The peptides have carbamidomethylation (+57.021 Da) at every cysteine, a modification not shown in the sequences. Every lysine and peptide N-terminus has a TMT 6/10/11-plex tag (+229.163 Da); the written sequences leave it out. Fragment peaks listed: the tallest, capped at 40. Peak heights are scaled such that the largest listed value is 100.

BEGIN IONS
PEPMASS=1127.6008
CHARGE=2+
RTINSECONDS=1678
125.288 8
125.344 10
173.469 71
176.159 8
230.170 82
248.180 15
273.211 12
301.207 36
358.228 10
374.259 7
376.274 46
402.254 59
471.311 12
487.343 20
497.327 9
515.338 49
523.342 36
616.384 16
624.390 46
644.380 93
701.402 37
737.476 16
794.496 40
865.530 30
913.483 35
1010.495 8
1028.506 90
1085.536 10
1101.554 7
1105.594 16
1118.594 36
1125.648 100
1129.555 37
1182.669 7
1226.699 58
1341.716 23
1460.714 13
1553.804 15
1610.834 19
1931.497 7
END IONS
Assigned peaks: [(376.274, "y1 +K"), (523.342, "y2 +F"), (624.390, "y3 +T"), (737.476, "y4 +L"), (794.496, "y5 +G"), (865.530, "y6 +A"), (1125.648, "y8 +PY"), (1226.699, "y9 +T"), (1341.716, "y10 +D"), (1553.804, "y12 +PD"), (1610.834, "y13 +G"), (301.207, "b1 +A"), (402.254, "b2 +T"), (515.338, "b3 +I"), (644.380, "b4 +E"), (701.402, "b5 +G"), (913.483, "b7 +PD"), (1028.506, "b8 +D"), (1129.555, "b9 +T"), (1460.714, "b12 +PYA"), (497.327, "b3-H2O"), (1010.495, "b8-H2O"), (273.211, "a1"), (374.259, "a2"), (487.343, "a3"), (616.384, "a4"), (1101.554, "a9"), (1118.594, "precursor-H2O^2"), (230.170, "whole tag")]
Match: ATIEGPDDTPYAGLTFK (confidence 99%)
Calculated monoisotopic mass: 2253.1935 Da
Error: -2.8 ppm
Share of listed intensity explained: 86%
Bond coverage: 14 of 16
From protein: Ubiquitin-conjugating enzyme E2 2 (CTHT_0059150, G0SD69)
Position in protein: 62-78

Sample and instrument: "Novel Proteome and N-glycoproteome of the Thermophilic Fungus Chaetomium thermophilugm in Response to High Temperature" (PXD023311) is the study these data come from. The sample was sourced from Thermochaetoides thermophila. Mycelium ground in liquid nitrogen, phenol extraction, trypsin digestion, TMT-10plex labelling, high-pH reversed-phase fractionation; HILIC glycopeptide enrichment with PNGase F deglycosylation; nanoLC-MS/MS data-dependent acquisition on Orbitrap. Sample details: strain: CGMCC 3.17990; material: mycelium; medium: CCM medium; time: 3 days growth; temperature: 30, 50 and 55 °C mixed in one TMT set; fraction: 16. Digestion was done with trypsin. MS/MS on Q Exactive Plus, fragmentation by HCD.